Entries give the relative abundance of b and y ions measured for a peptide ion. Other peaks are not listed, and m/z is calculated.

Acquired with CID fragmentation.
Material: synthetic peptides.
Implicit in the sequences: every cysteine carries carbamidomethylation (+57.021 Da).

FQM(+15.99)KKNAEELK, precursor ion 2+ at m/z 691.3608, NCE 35
<peaks>
- mz 260.1969 intensity 0.329 y_2
- mz 276.1343 intensity 0.400 b_2
- mz 340.1834 intensity 0.012 b_5²⁺
- mz 389.2395 intensity 0.153 y_3
- mz 423.1697 intensity 0.224 b_3
- mz 480.2797 intensity 0.035 y_8²⁺
- mz 497.2448 intensity 0.024 b_8²⁺
- mz 518.2820 intensity 0.082 y_4
- mz 551.2646 intensity 0.129 b_4
- mz 553.7974 intensity 0.847 y_9²⁺
- mz 561.7661 intensity 0.177 b_9²⁺
- mz 589.3192 intensity 0.153 y_5
- mz 618.3081 intensity 1.000 b_10²⁺
- mz 679.3596 intensity 0.129 b_5
- mz 703.3621 intensity 0.471 y_6
- mz 793.4025 intensity 0.071 b_6
- mz 831.4570 intensity 0.729 y_7
- mz 864.4396 intensity 0.047 b_7
- mz 959.5520 intensity 0.471 y_8
- mz 993.4822 intensity 0.224 b_8
- mz 1106.5874 intensity 0.341 y_9
- mz 1122.5248 intensity 0.494 b_9
- mz 1235.6089 intensity 0.224 b_10
</peaks>

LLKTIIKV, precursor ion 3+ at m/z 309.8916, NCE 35
<peaks>
- mz 180.1363 intensity 0.020 y_3²⁺
- mz 227.1754 intensity 0.060 b_2
- mz 228.6627 intensity 0.020 b_4²⁺
- mz 236.6783 intensity 0.030 y_4²⁺
- mz 246.1812 intensity 0.030 y_2
- mz 285.2047 intensity 0.030 b_5²⁺
- mz 287.2021 intensity 0.020 y_5²⁺
- mz 351.2496 intensity 0.350 y_6²⁺
- mz 355.2704 intensity 0.020 b_3
- mz 359.2653 intensity 0.220 y_3
- mz 405.7942 intensity 0.020 b_7²⁺
- mz 407.7917 intensity 1.000 y_7²⁺
- mz 456.3181 intensity 0.020 b_4
- mz 472.3493 intensity 0.020 y_4
- mz 569.4021 intensity 0.010 b_5
- mz 573.3970 intensity 0.030 y_5
</peaks>

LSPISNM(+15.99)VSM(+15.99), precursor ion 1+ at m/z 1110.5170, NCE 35
<peaks>
- mz 499.1891 intensity 0.030 y_4
- mz 612.3351 intensity 0.020 b_6
- mz 613.2320 intensity 0.080 y_5
- mz 700.2640 intensity 0.140 y_6
- mz 759.3705 intensity 0.040 b_7
- mz 813.3481 intensity 0.040 y_7
- mz 858.4390 intensity 0.170 b_8
- mz 910.4009 intensity 1.000 y_8
- mz 945.4710 intensity 0.090 b_9
- mz 997.4329 intensity 0.020 y_9
</peaks>

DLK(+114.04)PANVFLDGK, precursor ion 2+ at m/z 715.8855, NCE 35
<peaks>
- mz 319.1612 intensity 0.010 y_3
- mz 339.6947 intensity 0.010 y_6²⁺
- mz 432.2453 intensity 0.010 y_4
- mz 471.2562 intensity 0.630 b_3
- mz 579.3137 intensity 0.030 y_5
- mz 601.8300 intensity 0.440 y_10²⁺
- mz 658.3721 intensity 0.110 y_11²⁺
- mz 678.3821 intensity 0.010 y_6
- mz 792.4250 intensity 0.020 y_7
- mz 852.4574 intensity 0.020 b_7
- mz 863.4622 intensity 0.010 y_8
- mz 960.5149 intensity 1.000 y_9
- mz 999.5258 intensity 0.020 b_8
- mz 1112.6099 intensity 0.010 b_9
- mz 1227.6368 intensity 0.020 b_10
</peaks>

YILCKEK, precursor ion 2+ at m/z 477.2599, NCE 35
<peaks>
- mz 147.1128 intensity 0.020 y_1
- mz 276.1554 intensity 0.020 y_2
- mz 277.1547 intensity 0.230 b_2
- mz 339.6858 intensity 0.060 b_5²⁺
- mz 390.2387 intensity 0.030 b_3
- mz 395.7282 intensity 0.050 y_6²⁺
- mz 404.2504 intensity 0.030 y_3
- mz 550.2694 intensity 0.010 b_4
- mz 564.2810 intensity 0.180 y_4
- mz 677.3651 intensity 1.000 y_5
- mz 678.3643 intensity 0.330 b_5
- mz 790.4492 intensity 0.050 y_6
- mz 807.4069 intensity 0.080 b_6
</peaks>

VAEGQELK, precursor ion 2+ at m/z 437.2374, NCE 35
<peaks>
- mz 147.1128 intensity 0.040 y_1
- mz 171.1128 intensity 0.350 b_2
- mz 259.1526 intensity 0.020 y_4²⁺
- mz 260.1969 intensity 0.060 y_2
- mz 300.1554 intensity 0.090 b_3
- mz 352.1847 intensity 0.050 y_6²⁺
- mz 357.1768 intensity 0.080 b_4
- mz 387.7032 intensity 0.060 y_7²⁺
- mz 389.2395 intensity 0.040 y_3
- mz 485.2354 intensity 0.020 b_5
- mz 517.2980 intensity 0.090 y_4
- mz 574.3195 intensity 0.350 y_5
- mz 614.2780 intensity 0.040 b_6
- mz 703.3621 intensity 1.000 y_6
- mz 727.3621 intensity 0.070 b_7
- mz 774.3992 intensity 0.190 y_7
</peaks>

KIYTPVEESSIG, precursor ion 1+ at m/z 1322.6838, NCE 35
<peaks>
- mz 492.2300 intensity 0.071 y_5
- mz 506.2973 intensity 0.190 b_4
- mz 603.3501 intensity 0.071 b_5
- mz 621.2726 intensity 0.071 y_6
- mz 702.4185 intensity 0.667 b_6
- mz 720.3410 intensity 0.262 y_7
- mz 817.3938 intensity 1.000 y_8
- mz 831.4611 intensity 0.619 b_7
- mz 918.4415 intensity 0.310 y_9
- mz 960.5037 intensity 0.786 b_8
- mz 1047.5356 intensity 0.452 b_9
- mz 1081.5048 intensity 0.238 y_10
- mz 1134.5677 intensity 0.524 b_10
- mz 1194.5889 intensity 0.286 y_11
- mz 1247.6519 intensity 0.786 b_11
</peaks>